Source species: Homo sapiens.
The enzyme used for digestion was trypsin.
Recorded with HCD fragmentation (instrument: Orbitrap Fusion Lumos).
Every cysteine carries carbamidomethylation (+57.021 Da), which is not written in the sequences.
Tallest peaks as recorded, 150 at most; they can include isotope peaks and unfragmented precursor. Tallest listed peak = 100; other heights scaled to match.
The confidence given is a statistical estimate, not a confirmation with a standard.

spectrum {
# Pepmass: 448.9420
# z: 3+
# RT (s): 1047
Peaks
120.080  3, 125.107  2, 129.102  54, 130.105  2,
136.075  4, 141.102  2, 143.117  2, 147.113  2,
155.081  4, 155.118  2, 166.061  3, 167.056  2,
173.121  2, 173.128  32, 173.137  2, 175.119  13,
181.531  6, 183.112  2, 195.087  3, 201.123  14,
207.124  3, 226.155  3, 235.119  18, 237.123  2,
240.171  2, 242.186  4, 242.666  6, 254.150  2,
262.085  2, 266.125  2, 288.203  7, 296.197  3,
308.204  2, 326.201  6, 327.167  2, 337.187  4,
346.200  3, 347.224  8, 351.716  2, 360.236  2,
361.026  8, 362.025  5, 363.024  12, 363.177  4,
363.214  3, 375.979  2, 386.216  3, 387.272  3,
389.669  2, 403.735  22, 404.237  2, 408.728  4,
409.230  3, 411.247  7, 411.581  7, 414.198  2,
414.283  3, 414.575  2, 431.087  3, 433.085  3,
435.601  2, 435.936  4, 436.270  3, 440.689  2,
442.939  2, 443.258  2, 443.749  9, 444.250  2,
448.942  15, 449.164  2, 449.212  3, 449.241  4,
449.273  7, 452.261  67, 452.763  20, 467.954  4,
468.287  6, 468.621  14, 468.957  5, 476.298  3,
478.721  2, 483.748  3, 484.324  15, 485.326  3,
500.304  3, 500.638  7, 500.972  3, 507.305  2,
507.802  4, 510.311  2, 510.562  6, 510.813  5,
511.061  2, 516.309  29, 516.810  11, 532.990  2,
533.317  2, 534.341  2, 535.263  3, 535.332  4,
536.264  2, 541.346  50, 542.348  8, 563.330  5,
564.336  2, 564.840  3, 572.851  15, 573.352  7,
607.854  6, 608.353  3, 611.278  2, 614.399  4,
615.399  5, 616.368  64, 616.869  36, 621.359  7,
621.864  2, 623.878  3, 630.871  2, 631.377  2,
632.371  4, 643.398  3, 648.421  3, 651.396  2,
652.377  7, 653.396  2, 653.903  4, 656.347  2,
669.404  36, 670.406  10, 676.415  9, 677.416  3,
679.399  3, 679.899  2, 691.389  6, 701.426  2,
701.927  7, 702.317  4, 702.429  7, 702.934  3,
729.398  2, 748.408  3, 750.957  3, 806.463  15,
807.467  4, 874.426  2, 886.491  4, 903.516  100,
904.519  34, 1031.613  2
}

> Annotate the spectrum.
155.081 int GP
173.128 a2
175.119 y1
183.112 b2-H2O
201.123 b2
207.124 int PH-CO
226.155 int KP
235.119 int PH
242.186 int LK
242.666 y4++
254.150 int GPV
266.125 int HQ
288.203 y2
296.197 b3-H2O
363.177 int PHQ
363.214 int KPH
387.272 y3
403.735 y7++
404.237 y7++ isotope
411.247 y11+++
411.581 y11+++ isotope
442.939 parent-H2O+++
443.749 y8-NH3++
444.250 y8-NH3++ isotope
448.942 parent+++
452.261 y8++
452.763 y8++ isotope
476.298 int LKPH
484.324 y4
485.326 y4 isotope
516.309 y9++
516.810 y9++ isotope
541.346 y5
542.348 y5 isotope
572.851 y10++
573.352 y10++ isotope
607.854 y11-NH3++
608.353 y11-NH3++ isotope
616.368 y11++
616.869 y11++ isotope
648.421 a6
652.377 y6-NH3
669.404 y6
670.406 y6 isotope
676.415 b6
677.416 b6 isotope
806.463 y7
807.467 y7 isotope
886.491 y8-NH3
903.516 y8
904.519 y8 isotope
1031.613 y9

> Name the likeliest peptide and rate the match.
LSLKPHQGPVLR
Match confidence: very high, 99%